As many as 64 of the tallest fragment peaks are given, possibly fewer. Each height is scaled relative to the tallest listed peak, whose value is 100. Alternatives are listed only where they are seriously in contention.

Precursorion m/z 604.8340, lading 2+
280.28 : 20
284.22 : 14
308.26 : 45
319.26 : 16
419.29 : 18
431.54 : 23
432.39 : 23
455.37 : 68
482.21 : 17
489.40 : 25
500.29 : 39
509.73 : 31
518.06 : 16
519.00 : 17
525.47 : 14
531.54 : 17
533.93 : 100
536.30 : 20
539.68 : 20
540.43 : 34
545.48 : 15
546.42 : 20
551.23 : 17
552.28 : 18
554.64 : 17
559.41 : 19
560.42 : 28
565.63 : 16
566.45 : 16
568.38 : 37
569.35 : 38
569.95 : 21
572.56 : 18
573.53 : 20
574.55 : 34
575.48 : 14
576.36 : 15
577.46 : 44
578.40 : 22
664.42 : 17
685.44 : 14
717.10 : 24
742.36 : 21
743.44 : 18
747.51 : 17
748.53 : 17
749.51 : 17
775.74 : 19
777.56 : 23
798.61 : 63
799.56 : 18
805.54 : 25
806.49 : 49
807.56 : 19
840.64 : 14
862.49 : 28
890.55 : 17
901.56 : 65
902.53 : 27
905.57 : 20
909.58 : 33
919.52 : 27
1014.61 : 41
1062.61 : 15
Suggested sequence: H(cam)IEVQLLGDK [0.85]; or something else [0.15]
Molecular formula: C53H89N15O17
Bond coverage: 7 of 9
Protein match: Pyruvate carboxylase (Pcb, Q0E9E2)
Location: 246-255
Organism: Drosophila melanogaster
Measured neutral mass: 1207.653 Da
Order not fixed by the main ion series: E3-V4, G8-D9
Annotated peaks: y3 (319.26) | y5 (545.48) | y8 (901.56) | y9 (1014.61) | b2 (308.26) | b4 (536.30) | b5 (664.42) | b6 (777.56) | b7 (890.55) | b9 (1062.61) | b3-H2O (419.29) | a2 (280.28) | y8 13C (902.53)

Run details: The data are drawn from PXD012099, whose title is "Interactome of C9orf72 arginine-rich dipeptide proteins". The biological material was derived from Drosophila melanogaster. Conditions of this sample: material: brain (adult neurons); genotype: elavGS-driven polyGR (90-100 repeats) with GSTAP tag; treatment: bait: polyGR; extract: tandem affinity purification (GSTAP). Proteins were subjected to digestion with trypsin. The instrument was LTQ Orbitrap Velos, and the fragmentation method was CID. MS2 resolution: low (0.5 m/z tolerance).